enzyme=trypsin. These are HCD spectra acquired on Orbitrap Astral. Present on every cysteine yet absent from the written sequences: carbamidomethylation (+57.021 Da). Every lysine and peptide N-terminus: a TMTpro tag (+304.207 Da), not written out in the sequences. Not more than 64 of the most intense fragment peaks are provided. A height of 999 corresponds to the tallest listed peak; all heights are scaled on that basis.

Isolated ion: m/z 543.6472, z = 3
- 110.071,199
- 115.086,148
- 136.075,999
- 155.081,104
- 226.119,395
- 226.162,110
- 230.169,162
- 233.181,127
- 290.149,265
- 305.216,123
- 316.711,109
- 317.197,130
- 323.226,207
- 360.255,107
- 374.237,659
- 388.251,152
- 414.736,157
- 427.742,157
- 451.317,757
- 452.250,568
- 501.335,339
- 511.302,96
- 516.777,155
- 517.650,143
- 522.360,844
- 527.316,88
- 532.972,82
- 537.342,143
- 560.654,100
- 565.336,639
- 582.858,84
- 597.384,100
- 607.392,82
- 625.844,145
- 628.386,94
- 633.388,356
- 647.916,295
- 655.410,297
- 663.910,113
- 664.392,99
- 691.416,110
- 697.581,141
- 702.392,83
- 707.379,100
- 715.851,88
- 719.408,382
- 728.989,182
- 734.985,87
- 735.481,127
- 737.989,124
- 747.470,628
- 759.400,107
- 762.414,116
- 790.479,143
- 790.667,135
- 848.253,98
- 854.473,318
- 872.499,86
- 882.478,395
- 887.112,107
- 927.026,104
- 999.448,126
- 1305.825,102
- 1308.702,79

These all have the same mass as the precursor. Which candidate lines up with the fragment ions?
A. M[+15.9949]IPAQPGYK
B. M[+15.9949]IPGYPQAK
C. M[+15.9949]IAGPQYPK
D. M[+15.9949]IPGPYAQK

The answer is B. Ion matches (b and y): 4 for A, 9 for B, 4 for C and 5 for D.

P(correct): 99%
What each peak is: 136.075 -> immonium Y, 155.081 -> internal PG, 226.119 -> internal PQ, 226.162 -> y1²⁺, 305.216 -> whole tag, 317.197 -> y3-NH3²⁺, 374.237 -> y4²⁺, 451.317 -> y1, 452.250 -> b1, 501.335 -> b2-CH4SO, 522.360 -> y2, 537.342 -> a2, 565.336 -> b2, 633.388 -> y3-NH3, 655.410 -> b4-CH4SO, 691.416 -> a4, 719.408 -> b4, 747.470 -> y4, 854.473 -> a5, 882.478 -> b5